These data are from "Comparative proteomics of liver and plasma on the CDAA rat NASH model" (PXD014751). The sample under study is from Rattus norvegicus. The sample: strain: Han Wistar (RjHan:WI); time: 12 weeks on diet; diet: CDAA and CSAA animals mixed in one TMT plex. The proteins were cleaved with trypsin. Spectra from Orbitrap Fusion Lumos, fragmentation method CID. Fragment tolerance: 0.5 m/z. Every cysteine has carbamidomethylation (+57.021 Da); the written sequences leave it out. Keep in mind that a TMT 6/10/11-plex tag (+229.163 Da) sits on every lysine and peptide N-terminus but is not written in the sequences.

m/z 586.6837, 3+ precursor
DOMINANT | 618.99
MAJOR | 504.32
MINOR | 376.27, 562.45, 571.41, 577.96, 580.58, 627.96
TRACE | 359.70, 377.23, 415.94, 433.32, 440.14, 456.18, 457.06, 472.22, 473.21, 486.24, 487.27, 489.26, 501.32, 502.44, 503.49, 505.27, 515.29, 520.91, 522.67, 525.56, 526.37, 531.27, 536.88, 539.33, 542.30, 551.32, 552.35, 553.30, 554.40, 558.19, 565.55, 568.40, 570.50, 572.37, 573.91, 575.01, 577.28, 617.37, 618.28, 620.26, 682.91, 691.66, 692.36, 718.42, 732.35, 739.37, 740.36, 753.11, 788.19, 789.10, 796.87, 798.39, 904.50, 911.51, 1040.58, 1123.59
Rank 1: TLQPELETLQK
Probability correct: 99%
Mods: only the fixed ones
Monoisotopic mass: 1757.0340 Da
Intensity explained: 67%
Backbone bonds with an ion: 5 of 10
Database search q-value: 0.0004
Protein: Golgin B1 (Golgb1, G3V6A8)
Location: 1367-1377
Taxon: Rattus norvegicus
Measured neutral mass: 1757.029 Da
Assigned peaks: 618.99 -> b(9)-H2O++, 504.32 -> y(2)+, 627.96 -> b(9)++, 376.27 -> y(1)+, 571.41 -> b(8)++, 562.45 -> b(8)-H2O++, 580.58 -> prec-H2O+++, 520.91 -> b(7)++, 505.27 -> y(2)+ isotope, 617.37 -> y(3)+, 487.27 -> y(2)-NH3+, 1123.59 -> b(8)-H2O+, 798.39 -> b(5)+, 359.70 -> y(4)++, 377.23 -> y(1)+ isotope, 618.28 -> y(3)+ isotope